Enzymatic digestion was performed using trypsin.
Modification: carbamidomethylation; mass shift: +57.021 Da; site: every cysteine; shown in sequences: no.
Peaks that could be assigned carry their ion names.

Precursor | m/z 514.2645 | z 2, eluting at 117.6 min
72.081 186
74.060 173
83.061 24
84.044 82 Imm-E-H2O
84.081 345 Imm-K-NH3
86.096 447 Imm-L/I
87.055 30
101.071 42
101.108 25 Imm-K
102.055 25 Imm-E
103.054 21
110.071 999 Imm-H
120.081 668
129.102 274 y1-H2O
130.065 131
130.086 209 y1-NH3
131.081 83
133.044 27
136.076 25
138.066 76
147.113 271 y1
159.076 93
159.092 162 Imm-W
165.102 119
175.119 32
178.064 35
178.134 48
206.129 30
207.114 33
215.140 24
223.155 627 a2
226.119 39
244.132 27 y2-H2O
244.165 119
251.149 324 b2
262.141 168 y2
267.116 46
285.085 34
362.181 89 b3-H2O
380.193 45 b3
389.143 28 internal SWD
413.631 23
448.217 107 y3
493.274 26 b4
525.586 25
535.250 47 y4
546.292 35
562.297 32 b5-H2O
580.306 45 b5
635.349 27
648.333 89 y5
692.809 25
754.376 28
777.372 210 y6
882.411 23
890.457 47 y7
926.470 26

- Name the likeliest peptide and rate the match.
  {"HIELSWDK": 0.99}

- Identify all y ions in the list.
  y1, y2, y3, y4, y5, y6 and y7.

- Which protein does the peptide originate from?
  Fibronectin type-III domain-containing protein (CV728_04355, A0A518YFD3, Helicobacter pylori), residues 252 to 259 (not unique: other genes encoding it, 30).